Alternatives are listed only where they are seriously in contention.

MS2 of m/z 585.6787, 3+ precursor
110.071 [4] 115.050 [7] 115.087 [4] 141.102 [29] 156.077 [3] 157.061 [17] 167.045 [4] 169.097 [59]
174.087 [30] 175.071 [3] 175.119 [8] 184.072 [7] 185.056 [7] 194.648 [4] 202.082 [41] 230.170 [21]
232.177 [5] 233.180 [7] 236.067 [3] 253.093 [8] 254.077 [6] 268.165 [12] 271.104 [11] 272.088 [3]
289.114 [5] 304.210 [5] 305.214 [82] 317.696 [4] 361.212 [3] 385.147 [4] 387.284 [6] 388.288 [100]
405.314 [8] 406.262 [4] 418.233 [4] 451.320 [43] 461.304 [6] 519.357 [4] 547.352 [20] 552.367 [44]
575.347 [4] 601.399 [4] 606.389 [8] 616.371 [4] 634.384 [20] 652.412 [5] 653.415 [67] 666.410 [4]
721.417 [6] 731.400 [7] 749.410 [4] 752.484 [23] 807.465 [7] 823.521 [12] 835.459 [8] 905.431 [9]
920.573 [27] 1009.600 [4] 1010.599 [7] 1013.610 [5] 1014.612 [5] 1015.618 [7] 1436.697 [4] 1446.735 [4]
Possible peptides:
#1 NSSNK(tmtpro)PAVTTK(tmtpro) (0.99)
Mods: a TMTpro tag on K5 and a TMTpro tag on K11 | Molecular formula: C63[13C]14H133N17[15N]4O24 | Monoisotopic mass: 1754.0183 Da | Intensity explained: 52% | Bonds covered: 8 of 10 | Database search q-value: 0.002 | Protein match: Nucleolar and coiled-body phosphoprotein 1 (NOLC1, Q14978) | Location: 386-396 | Measured neutral mass: 1754.014 Da | Residues whose order the peaks leave open: N1-S2, N4-K5
Assigned peaks:
m/z 174.087: a2
m/z 184.072: b2-H2O
m/z 185.056: b2-NH3
m/z 202.082: b2
m/z 268.165: internal PAV
m/z 271.104: b3-H2O
m/z 272.088: b3-NH3
m/z 289.114: b3
m/z 305.214: intact tag
m/z 385.147: b4-H2O
m/z 418.233: b5 2+
m/z 451.320: y1
m/z 552.367: y2
m/z 601.399: internal K(tmtpro)PA
m/z 616.371: internal SNK(tmtpro)-H2O
m/z 634.384: internal SNK(tmtpro)
m/z 653.415: y3
m/z 721.417: internal SSNK(tmtpro)
m/z 752.484: y4
m/z 807.465: a5
m/z 823.521: y5
m/z 835.459: b5
m/z 920.573: y6

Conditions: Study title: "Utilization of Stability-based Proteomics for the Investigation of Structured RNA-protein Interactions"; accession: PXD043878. The analysed material came from Homo sapiens. Sample details: strain: LNCaP; material: nuclear lysate. Digestion enzyme: trypsin. Setup: Orbitrap Exploris 480, HCD.